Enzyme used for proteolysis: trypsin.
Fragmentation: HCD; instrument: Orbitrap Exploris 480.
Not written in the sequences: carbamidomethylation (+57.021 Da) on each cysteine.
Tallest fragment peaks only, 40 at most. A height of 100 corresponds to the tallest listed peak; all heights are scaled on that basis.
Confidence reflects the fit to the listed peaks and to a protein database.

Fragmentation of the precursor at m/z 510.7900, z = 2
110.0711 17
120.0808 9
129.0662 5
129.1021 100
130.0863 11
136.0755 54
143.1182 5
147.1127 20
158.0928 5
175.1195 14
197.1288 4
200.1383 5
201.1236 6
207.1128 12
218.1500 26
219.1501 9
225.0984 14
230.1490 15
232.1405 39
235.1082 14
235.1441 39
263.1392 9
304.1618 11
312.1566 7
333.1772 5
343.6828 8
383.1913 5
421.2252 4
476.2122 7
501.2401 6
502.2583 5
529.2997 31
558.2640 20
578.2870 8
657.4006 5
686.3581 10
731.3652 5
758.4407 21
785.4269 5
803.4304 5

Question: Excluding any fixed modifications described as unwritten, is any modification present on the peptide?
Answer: No.

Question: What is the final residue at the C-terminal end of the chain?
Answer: It is lysine (K).

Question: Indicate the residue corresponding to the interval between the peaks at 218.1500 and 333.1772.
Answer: That is a gap of 115.0272, so it matches aspartate (D) (residue mass 115.0269).

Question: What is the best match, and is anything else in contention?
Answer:
1. YVTKPVDAK (firm, 99%)

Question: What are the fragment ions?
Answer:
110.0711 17 none
120.0808 9 none
129.0662 5 none
129.1021 100 y1-H2O
130.0863 11 y1-NH3
136.0755 54 Y immonium
143.1182 5 none
147.1127 20 y1
158.0928 5 none
175.1195 14 none
197.1288 4 none
200.1383 5 y2-H2O
201.1236 6 y2-NH3
207.1128 12 none
218.1500 26 y2
219.1501 9 none
225.0984 14 none
230.1490 15 none
232.1405 39 none
235.1082 14 none
235.1441 39 a2
263.1392 9 b2
304.1618 11 none
312.1566 7 int(PVD)
333.1772 5 y3
343.6828 8 none
383.1913 5 int(PVDA)
421.2252 4 none
476.2122 7 none
501.2401 6 none
502.2583 5 none
529.2997 31 y5
558.2640 20 none
578.2870 8 none
657.4006 5 none
686.3581 10 none
731.3652 5 none
758.4407 21 y7
785.4269 5 b7-H2O
803.4304 5 b7